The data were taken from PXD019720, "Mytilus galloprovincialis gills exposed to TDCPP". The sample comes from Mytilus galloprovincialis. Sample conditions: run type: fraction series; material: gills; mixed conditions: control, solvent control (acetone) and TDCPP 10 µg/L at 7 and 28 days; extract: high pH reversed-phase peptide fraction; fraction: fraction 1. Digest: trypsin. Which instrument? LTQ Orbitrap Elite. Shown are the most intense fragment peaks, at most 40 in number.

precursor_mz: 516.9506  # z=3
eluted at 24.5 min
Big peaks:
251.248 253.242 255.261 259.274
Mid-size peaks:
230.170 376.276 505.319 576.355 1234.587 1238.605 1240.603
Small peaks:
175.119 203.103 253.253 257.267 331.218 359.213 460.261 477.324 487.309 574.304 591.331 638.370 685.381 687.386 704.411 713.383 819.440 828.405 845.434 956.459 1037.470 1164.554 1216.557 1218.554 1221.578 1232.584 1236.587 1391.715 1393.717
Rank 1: (+229.16)-ETNRDQAEK(+229.16)
How sure: high, 99%
Modified residues: a TMT 6/10/11-plex tag on the N-terminus and a TMT 6/10/11-plex tag on K9 | Calculated monoisotopic mass: 1547.8309 Da | Error: -0.6 ppm | Matched intensity: 26% | Cleavages seen: 8 of 8 | Residues whose order the peaks leave open: none
Annotation:
intact tag 230.170
a1 331.218
b1 359.213
y1 376.276
b2 460.261
y2-H2O 487.309
y2 505.319
b3 574.304
y3 576.355
y4-NH3 687.386
y4 704.411
b4-NH3 713.383
y5 819.440
b5-NH3 828.405
b5 845.434
b6-NH3 956.459